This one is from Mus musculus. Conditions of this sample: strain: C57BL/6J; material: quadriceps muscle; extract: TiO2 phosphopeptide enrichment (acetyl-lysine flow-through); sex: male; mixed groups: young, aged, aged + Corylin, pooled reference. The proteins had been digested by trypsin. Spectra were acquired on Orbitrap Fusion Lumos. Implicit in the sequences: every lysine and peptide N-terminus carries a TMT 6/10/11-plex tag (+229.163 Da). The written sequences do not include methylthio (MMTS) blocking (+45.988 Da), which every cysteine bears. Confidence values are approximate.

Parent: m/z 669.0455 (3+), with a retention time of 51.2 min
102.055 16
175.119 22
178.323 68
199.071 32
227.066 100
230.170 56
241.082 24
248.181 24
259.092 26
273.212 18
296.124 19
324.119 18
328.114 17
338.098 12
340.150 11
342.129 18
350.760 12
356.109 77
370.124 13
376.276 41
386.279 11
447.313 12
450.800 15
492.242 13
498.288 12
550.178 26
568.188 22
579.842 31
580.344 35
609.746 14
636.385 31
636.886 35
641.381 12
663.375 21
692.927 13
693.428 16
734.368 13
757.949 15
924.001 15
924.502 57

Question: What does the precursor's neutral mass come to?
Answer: Applying (m/z − 1.00728) × 3 yields 2004.115 Da.

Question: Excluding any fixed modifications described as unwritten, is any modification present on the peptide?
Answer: Yes, the following: deamidation on Q5.

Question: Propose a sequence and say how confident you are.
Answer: {"KLAEQ(deam)ELIETSER": "95%"}

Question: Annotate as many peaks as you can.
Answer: 102.06 [imm E], 175.12 [y1], 230.17 [tag ion], 350.76 [b2 2+], 386.28 [b3 2+], 450.80 [b4 2+], 492.24 [y4], 579.84 [b6 2+], 580.34 [b6 2+ M+1], 636.39 [b7 2+], 636.89 [b7 2+ M+1], 663.38 [p-NH3 3+], 692.93 [b8 2+], 693.43 [b8 2+ M+1], 734.37 [y6]

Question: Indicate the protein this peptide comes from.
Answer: Myosin-6 (Myh6, Q02566), residues 1702 to 1714; it is shared, with other genes numbering 1.